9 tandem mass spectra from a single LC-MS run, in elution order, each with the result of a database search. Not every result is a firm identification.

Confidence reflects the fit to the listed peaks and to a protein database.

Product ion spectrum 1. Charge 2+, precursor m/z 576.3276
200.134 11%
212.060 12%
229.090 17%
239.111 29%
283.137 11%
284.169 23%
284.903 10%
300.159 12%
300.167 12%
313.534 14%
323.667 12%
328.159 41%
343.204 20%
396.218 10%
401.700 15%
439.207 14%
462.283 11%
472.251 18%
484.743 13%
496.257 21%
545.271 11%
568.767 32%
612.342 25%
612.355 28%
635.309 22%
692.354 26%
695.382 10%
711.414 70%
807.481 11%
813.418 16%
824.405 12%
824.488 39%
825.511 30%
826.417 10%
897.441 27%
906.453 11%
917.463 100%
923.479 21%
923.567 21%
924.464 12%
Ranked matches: {"[Carbamidomethyl]-GNVLVLSQHK": "likely, 70%"}
Fragment annotation:
200.134 11% "n/a"
212.060 12% "n/a"
229.090 17% "b(2)"
239.111 29% "n/a"
283.137 11% "n/a"
284.169 23% "y(2)"
284.903 10% "n/a"
300.159 12% "n/a"
300.167 12% "a(3)"
313.534 14% "n/a"
323.667 12% "n/a"
328.159 41% "b(3)"
343.204 20% "n/a"
396.218 10% "n/a"
401.700 15% "n/a"
439.207 14% "n/a"
462.283 11% "y(8)++"
472.251 18% "n/a"
484.743 13% "n/a"
496.257 21% "n/a"
545.271 11% "n/a"
568.767 32% "n/a"
612.342 25% "y(5)"
612.355 28% "n/a"
635.309 22% "n/a"
692.354 26% "n/a"
695.382 10% "n/a"
711.414 70% "y(6)"
807.481 11% "y(7)-NH3"
813.418 16% "n/a"
824.405 12% "n/a"
824.488 39% "y(7)"
825.511 30% "n/a"
826.417 10% "n/a"
897.441 27% "n/a"
906.453 11% "n/a"
917.463 100% "n/a"
923.479 21% "n/a"
923.567 21% "y(8)"
924.464 12% "n/a"

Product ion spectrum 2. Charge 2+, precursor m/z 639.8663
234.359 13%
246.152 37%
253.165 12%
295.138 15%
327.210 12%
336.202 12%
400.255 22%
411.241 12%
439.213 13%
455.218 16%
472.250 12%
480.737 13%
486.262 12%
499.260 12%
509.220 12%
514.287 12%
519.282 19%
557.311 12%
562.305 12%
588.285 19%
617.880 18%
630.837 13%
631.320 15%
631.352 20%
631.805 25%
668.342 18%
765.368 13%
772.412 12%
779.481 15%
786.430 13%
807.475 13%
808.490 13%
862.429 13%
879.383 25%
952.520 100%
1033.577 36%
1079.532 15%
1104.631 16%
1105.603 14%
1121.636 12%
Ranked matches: {"[Carbamidomethyl]-LRPAAAGLPEAR": "long shot, 30%"}
Fragment annotation:
234.359 13% "n/a"
246.152 37% "y(2)"
253.165 12% "n/a"
295.138 15% "n/a"
327.210 12% "b(2)"
336.202 12% "n/a"
400.255 22% "n/a"
411.241 12% "n/a"
439.213 13% "n/a"
455.218 16% "y(4)-NH3"
472.250 12% "y(4)"
480.737 13% "n/a"
486.262 12% "n/a"
499.260 12% "n/a"
509.220 12% "n/a"
514.287 12% "n/a"
519.282 19% "n/a"
557.311 12% "n/a"
562.305 12% "n/a"
588.285 19% "n/a"
617.880 18% "n/a"
630.837 13% "n/a"
631.320 15% "n/a"
631.352 20% "precursor-NH3++"
631.805 25% "n/a"
668.342 18% "n/a"
765.368 13% "n/a"
772.412 12% "n/a"
779.481 15% "a(8)"
786.430 13% "n/a"
807.475 13% "b(8)"
808.490 13% "n/a"
862.429 13% "n/a"
879.383 25% "n/a"
952.520 100% "y(10)"
1033.577 36% "b(10)"
1079.532 15% "n/a"
1104.631 16% "b(11)"
1105.603 14% "n/a"
1121.636 12% "n/a"

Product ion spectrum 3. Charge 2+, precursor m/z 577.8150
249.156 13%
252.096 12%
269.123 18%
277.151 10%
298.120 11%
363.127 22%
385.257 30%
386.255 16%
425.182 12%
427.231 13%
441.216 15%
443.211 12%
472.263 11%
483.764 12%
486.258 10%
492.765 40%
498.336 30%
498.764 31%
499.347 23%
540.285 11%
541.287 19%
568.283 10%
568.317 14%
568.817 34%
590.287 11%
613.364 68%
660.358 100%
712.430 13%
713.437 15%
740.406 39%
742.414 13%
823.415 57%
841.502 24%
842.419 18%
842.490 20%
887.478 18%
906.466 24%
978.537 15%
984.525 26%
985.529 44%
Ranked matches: {"[Carbamidomethyl]-LPFTVVHER": "very likely, 85%"}
Modified residues: carbamidomethylation on the N-terminus
Calculated monoisotopic mass: 1153.6244 Da
Backbone bonds with an ion: 5 of 8
Protein: GPI-anchor transamidase component PIGS (PIGS, Q96S52)
Fragment annotation:
249.156 13% "n/a"
252.096 12% "n/a"
269.123 18% "n/a"
277.151 10% "n/a"
298.120 11% "n/a"
363.127 22% "n/a"
385.257 30% "n/a"
386.255 16% "n/a"
425.182 12% "n/a"
427.231 13% "n/a"
441.216 15% "y(3)"
443.211 12% "n/a"
472.263 11% "n/a"
483.764 12% "y(8)-H2O++"
486.258 10% "n/a"
492.765 40% "y(8)++"
498.336 30% "n/a"
498.764 31% "n/a"
499.347 23% "n/a"
540.285 11% "y(4)"
541.287 19% "n/a"
568.283 10% "n/a"
568.317 14% "n/a"
568.817 34% "precursor-H2O++"
590.287 11% "n/a"
613.364 68% "n/a"
660.358 100% "n/a"
712.430 13% "n/a"
713.437 15% "n/a"
740.406 39% "y(6)"
742.414 13% "n/a"
823.415 57% "n/a"
841.502 24% "n/a"
842.419 18% "n/a"
842.490 20% "n/a"
887.478 18% "y(7)"
906.466 24% "n/a"
978.537 15% "n/a"
984.525 26% "y(8)"
985.529 44% "n/a"

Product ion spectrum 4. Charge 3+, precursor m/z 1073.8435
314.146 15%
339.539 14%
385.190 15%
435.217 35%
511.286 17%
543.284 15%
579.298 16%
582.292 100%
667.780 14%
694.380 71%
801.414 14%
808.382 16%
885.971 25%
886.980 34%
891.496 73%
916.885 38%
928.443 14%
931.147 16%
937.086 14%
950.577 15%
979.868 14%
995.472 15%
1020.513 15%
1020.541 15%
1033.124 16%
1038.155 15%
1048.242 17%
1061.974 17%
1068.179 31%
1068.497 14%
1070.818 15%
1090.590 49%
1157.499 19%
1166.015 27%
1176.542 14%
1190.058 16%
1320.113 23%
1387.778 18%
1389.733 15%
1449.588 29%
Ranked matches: {"[Carbamidomethyl]-TPSTMENDSSNLDPSQAPSLAQPLVFSNSK": "long shot, 15%", "TPSTM[Carbamidomethyl]ENDSSNLDPSQAPSLAQPLVFSNSK": "long shot, 10%", "TPSTMEND[Carbamidomethyl]SSNLDPSQAPSLAQPLVFSNSK": "long shot, 5%", "TPSTME[Carbamidomethyl]NDSSNLDPSQAPSLAQPLVFSNSK": "long shot, 5%"}
The doubt is over which residue is modified.
Fragment annotation, assuming the first:
314.146 15% "n/a"
339.539 14% "n/a"
385.190 15% "n/a"
435.217 35% "y(4)"
511.286 17% "n/a"
543.284 15% "n/a"
579.298 16% "n/a"
582.292 100% "y(5)"
667.780 14% "n/a"
694.380 71% "y(13)++"
801.414 14% "n/a"
808.382 16% "n/a"
885.971 25% "y(17)++"
886.980 34% "n/a"
891.496 73% "y(8)"
916.885 38% "n/a"
928.443 14% "n/a"
931.147 16% "n/a"
937.086 14% "n/a"
950.577 15% "n/a"
979.868 14% "n/a"
995.472 15% "n/a"
1020.513 15% "n/a"
1020.541 15% "n/a"
1033.124 16% "n/a"
1038.155 15% "n/a"
1048.242 17% "n/a"
1061.974 17% "n/a"
1068.179 31% "precursor-NH3+++"
1068.497 14% "n/a"
1070.818 15% "n/a"
1090.590 49% "y(10)"
1157.499 19% "n/a"
1166.015 27% "n/a"
1176.542 14% "n/a"
1190.058 16% "n/a"
1320.113 23% "n/a"
1387.778 18% "y(13)"
1389.733 15% "n/a"
1449.588 29% "b(13)"

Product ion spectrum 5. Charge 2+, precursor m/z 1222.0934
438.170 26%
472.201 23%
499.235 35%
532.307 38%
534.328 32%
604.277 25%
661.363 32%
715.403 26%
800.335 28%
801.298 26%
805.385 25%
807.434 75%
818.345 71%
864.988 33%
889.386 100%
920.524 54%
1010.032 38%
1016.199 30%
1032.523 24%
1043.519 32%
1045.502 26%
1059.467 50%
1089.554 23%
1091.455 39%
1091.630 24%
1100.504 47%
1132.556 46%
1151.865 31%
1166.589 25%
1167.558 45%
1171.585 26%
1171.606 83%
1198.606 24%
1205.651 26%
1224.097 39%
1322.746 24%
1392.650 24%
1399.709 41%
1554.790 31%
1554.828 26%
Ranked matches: {"[Carbamidomethyl]-SVDETTQAMAFDGIIFQGQSLK": "long shot, 35%"}
Fragment annotation:
438.170 26% "n/a"
472.201 23% "n/a"
499.235 35% "n/a"
532.307 38% "y(5)"
534.328 32% "n/a"
604.277 25% "n/a"
661.363 32% "n/a"
715.403 26% "n/a"
800.335 28% "b(7)-H2O"
801.298 26% "n/a"
805.385 25% "n/a"
807.434 75% "y(7)"
818.345 71% "b(7)"
864.988 33% "n/a"
889.386 100% "b(8)"
920.524 54% "y(8)"
1010.032 38% "n/a"
1016.199 30% "n/a"
1032.523 24% "n/a"
1043.519 32% "n/a"
1045.502 26% "n/a"
1059.467 50% "n/a"
1089.554 23% "n/a"
1091.455 39% "b(10)"
1091.630 24% "n/a"
1100.504 47% "n/a"
1132.556 46% "n/a"
1151.865 31% "n/a"
1166.589 25% "n/a"
1167.558 45% "n/a"
1171.585 26% "n/a"
1171.606 83% "n/a"
1198.606 24% "n/a"
1205.651 26% "y(11)"
1224.097 39% "n/a"
1322.746 24% "n/a"
1392.650 24% "n/a"
1399.709 41% "n/a"
1554.790 31% "y(14)"
1554.828 26% "n/a"

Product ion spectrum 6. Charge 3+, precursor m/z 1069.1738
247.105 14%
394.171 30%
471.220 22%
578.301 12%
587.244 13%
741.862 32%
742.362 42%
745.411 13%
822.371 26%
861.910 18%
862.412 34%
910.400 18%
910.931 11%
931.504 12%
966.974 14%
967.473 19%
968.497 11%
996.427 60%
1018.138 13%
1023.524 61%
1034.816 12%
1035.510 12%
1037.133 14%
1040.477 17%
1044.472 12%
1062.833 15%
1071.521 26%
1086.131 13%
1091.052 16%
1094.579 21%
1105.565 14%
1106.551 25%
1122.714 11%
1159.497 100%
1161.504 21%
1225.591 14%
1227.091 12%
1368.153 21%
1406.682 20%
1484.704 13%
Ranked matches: {"DNAAVDGISLHLQ[Deamidated]DIC[Carbamidomethyl]PLLYSTDDAIC[Carbamidomethyl]SK": "likely, 65%"}
Fragment annotation:
247.105 14% "n/a"
394.171 30% "y(3)"
471.220 22% "b(5)"
578.301 12% "y(5)"
587.244 13% "n/a"
741.862 32% "y(13)++"
742.362 42% "y(13)++ 13C"
745.411 13% "n/a"
822.371 26% "n/a"
861.910 18% "n/a"
862.412 34% "b(16)++"
910.400 18% "n/a"
910.931 11% "b(17)++"
931.504 12% "n/a"
966.974 14% "n/a"
967.473 19% "b(18)++"
968.497 11% "n/a"
996.427 60% "y(9)"
1018.138 13% "n/a"
1023.524 61% "n/a"
1034.816 12% "n/a"
1035.510 12% "n/a"
1037.133 14% "n/a"
1040.477 17% "n/a"
1044.472 12% "n/a"
1062.833 15% "n/a"
1071.521 26% "n/a"
1086.131 13% "n/a"
1091.052 16% "n/a"
1094.579 21% "n/a"
1105.565 14% "b(20)++"
1106.551 25% "n/a"
1122.714 11% "n/a"
1159.497 100% "y(10)"
1161.504 21% "n/a"
1225.591 14% "y(21)++"
1227.091 12% "n/a"
1368.153 21% "y(24)++"
1406.682 20% "b(26)++"
1484.704 13% "n/a"

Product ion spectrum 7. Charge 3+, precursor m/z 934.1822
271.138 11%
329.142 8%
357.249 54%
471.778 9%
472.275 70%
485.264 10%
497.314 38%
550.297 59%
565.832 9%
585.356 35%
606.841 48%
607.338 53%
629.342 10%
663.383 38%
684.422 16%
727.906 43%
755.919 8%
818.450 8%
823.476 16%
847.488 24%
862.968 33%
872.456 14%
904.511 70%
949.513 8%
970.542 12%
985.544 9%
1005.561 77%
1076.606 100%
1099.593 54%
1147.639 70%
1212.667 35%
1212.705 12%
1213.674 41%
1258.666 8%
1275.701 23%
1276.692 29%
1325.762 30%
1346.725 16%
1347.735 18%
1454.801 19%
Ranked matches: {"[Carbamidomethyl]-GIIRPGTAFELLEAQAATGYVIDPIK": "toss-up, 50%"}
Fragment annotation:
271.138 11% "internal AQA"
329.142 8% "internal EAQ"
357.249 54% "y(3)"
471.778 9% "n/a"
472.275 70% "y(4)"
485.264 10% "n/a"
497.314 38% "b(4)"
550.297 59% "b(10)++"
565.832 9% "n/a"
585.356 35% "y(5)"
606.841 48% "b(11)++"
607.338 53% "b(11)++ 13C"
629.342 10% "y(12)-H2O++"
663.383 38% "b(12)++"
684.422 16% "y(6)"
727.906 43% "b(13)++"
755.919 8% "n/a"
818.450 8% "b(15)-H2O++"
823.476 16% "b(8)"
847.488 24% "y(7)"
862.968 33% "b(16)++"
872.456 14% "n/a"
904.511 70% "y(8)"
949.513 8% "n/a"
970.542 12% "b(9)"
985.544 9% "n/a"
1005.561 77% "y(9)"
1076.606 100% "y(10)"
1099.593 54% "b(10)"
1147.639 70% "y(11)"
1212.667 35% "b(11)"
1212.705 12% "n/a"
1213.674 41% "b(11) 13C"
1258.666 8% "y(12)-NH3"
1275.701 23% "y(12)"
1276.692 29% "n/a"
1325.762 30% "b(12)"
1346.725 16% "y(13)"
1347.735 18% "y(13) 13C"
1454.801 19% "b(13)"

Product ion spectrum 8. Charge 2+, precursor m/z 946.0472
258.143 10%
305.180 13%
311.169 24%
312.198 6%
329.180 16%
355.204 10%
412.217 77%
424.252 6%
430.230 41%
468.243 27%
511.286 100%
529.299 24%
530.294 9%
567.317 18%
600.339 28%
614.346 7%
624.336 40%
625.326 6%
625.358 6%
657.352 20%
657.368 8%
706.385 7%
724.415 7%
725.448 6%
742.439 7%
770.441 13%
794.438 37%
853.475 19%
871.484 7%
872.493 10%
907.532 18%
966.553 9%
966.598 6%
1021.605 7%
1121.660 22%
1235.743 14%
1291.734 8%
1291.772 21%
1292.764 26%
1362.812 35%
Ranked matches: {"[Carbamidomethyl]-VTATVAGLTLLAVGVYSAK": "likely, 75%"}
Fragment annotation:
258.143 10% "b(2)"
305.180 13% "y(3)"
311.169 24% "b(3)-H2O"
312.198 6% "n/a"
329.180 16% "b(3)"
355.204 10% "n/a"
412.217 77% "b(4)-H2O"
424.252 6% "n/a"
430.230 41% "b(4)"
468.243 27% "y(4)"
511.286 100% "b(5)-H2O"
529.299 24% "b(5)"
530.294 9% "n/a"
567.317 18% "y(5)"
600.339 28% "b(6)"
614.346 7% "n/a"
624.336 40% "y(6)"
625.326 6% "n/a"
625.358 6% "n/a"
657.352 20% "b(7)"
657.368 8% "n/a"
706.385 7% "y(7)-NH3"
724.415 7% "n/a"
725.448 6% "n/a"
742.439 7% "n/a"
770.441 13% "b(8)"
794.438 37% "y(8)"
853.475 19% "b(9)-H2O"
871.484 7% "b(9)"
872.493 10% "n/a"
907.532 18% "y(9)"
966.553 9% "b(10)-H2O"
966.598 6% "n/a"
1021.605 7% "n/a"
1121.660 22% "y(11)"
1235.743 14% "n/a"
1291.734 8% "n/a"
1291.772 21% "y(13)"
1292.764 26% "n/a"
1362.812 35% "y(14)"

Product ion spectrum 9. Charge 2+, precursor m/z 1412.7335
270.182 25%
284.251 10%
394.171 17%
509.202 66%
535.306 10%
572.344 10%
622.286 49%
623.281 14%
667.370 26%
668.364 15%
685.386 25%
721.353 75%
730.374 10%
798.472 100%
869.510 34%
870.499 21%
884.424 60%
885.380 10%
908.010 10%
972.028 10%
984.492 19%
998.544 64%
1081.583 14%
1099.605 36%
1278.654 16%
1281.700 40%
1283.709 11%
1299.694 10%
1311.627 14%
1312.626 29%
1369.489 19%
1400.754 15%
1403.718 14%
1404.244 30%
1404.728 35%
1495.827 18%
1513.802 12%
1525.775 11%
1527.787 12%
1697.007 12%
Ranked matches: {"[Carbamidomethyl]-VILSTNIAETSITINDVVYVIDSC[Carbamidomethyl]K": "likely, 75%"}
Fragment annotation:
270.182 25% "b(2)"
284.251 10% "n/a"
394.171 17% "y(3)"
509.202 66% "y(4)"
535.306 10% "n/a"
572.344 10% "n/a"
622.286 49% "y(5)"
623.281 14% "n/a"
667.370 26% "b(6)-H2O"
668.364 15% "b(6)-NH3"
685.386 25% "b(6)"
721.353 75% "y(6)"
730.374 10% "n/a"
798.472 100% "b(7)"
869.510 34% "b(8)"
870.499 21% "n/a"
884.424 60% "y(7)"
885.380 10% "n/a"
908.010 10% "n/a"
972.028 10% "n/a"
984.492 19% "n/a"
998.544 64% "b(9)"
1081.583 14% "b(10)-H2O"
1099.605 36% "b(10)"
1278.654 16% "n/a"
1281.700 40% "b(12)-H2O"
1283.709 11% "n/a"
1299.694 10% "b(12)"
1311.627 14% "y(11)"
1312.626 29% "n/a"
1369.489 19% "n/a"
1400.754 15% "b(13)"
1403.718 14% "precursor-H2O++"
1404.244 30% "precursor-NH3++"
1404.728 35% "n/a"
1495.827 18% "b(14)-H2O"
1513.802 12% "n/a"
1525.775 11% "y(13)"
1527.787 12% "n/a"
1697.007 12% "n/a"

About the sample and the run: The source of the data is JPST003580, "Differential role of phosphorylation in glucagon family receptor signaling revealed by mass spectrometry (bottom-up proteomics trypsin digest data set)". The biological source of the sample is Homo sapiens. Recorded for this sample: strain: FreeStyle 293-F; material: cells; treatment: biotinylated GCGR agonist; dose: 1 µM; time: 10 min. Protease for the digest: trypsin.